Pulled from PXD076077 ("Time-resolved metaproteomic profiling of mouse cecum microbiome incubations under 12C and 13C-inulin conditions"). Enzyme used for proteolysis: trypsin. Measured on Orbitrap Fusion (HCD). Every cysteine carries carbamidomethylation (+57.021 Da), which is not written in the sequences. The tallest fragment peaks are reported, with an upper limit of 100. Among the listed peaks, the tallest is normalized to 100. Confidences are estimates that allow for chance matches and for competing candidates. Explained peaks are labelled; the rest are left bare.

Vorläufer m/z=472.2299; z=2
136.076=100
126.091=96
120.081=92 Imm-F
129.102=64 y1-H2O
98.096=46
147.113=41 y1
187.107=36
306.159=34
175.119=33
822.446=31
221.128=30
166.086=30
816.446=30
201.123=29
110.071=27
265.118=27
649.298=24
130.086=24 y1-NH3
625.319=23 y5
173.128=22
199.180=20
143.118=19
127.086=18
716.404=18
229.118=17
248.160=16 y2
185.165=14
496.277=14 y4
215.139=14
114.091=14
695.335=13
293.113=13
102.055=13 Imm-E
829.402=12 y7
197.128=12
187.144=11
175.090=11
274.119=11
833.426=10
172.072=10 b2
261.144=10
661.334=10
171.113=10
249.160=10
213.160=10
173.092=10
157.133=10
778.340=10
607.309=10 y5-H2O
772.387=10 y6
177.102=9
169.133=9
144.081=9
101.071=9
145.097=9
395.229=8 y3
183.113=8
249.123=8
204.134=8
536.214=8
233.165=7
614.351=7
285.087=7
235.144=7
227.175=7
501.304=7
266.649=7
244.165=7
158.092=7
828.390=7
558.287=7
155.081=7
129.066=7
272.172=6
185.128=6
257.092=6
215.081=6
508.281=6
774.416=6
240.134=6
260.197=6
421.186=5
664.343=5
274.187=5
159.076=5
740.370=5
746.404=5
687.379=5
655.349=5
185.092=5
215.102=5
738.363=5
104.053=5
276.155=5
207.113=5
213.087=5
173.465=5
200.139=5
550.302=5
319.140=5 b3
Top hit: NGFETFTK, probability 99%
Modifications: none
Molecular formula: C43H62N10O14
Mass error: +0.6 ppm
Observed mass: 942.445 Da
Order not fixed by the main ion series: none
Looks chimeric with: YEIDDMR/2 at m/z 471.21, with y1 175.119, b2 293.113, y2 306.159, y3 421.186, y4 536.214, y5 649.298, y6 778.340